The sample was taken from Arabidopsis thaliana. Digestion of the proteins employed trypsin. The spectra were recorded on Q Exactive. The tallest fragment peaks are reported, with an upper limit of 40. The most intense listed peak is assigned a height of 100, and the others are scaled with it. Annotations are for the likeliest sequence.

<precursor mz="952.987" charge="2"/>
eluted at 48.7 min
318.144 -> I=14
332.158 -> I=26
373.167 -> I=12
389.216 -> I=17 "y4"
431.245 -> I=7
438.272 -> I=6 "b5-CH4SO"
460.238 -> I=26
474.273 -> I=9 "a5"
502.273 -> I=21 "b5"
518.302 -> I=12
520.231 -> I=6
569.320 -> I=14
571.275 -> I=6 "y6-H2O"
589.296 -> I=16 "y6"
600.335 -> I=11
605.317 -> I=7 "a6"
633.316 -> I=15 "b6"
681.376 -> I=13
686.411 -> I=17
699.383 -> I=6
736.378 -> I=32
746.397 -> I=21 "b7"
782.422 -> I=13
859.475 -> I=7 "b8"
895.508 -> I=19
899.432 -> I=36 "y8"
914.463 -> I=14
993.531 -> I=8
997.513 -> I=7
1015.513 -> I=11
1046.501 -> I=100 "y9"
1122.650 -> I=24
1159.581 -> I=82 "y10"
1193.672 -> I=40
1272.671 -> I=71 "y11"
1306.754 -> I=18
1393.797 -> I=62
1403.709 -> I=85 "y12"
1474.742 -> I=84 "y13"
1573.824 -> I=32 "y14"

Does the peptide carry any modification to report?
Yes, modified as follows: oxidation on M3.

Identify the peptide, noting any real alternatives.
{"LAM[+15.9949]VAMLIFYFEAGQGK": "near certain"}
Probable second peptide in the scan: EAVNVSLANLLTYPFVR (2+), giving y5 681.376, y6 782.422, y7 895.508, y10 1193.672, y11 1306.754, y12 1393.797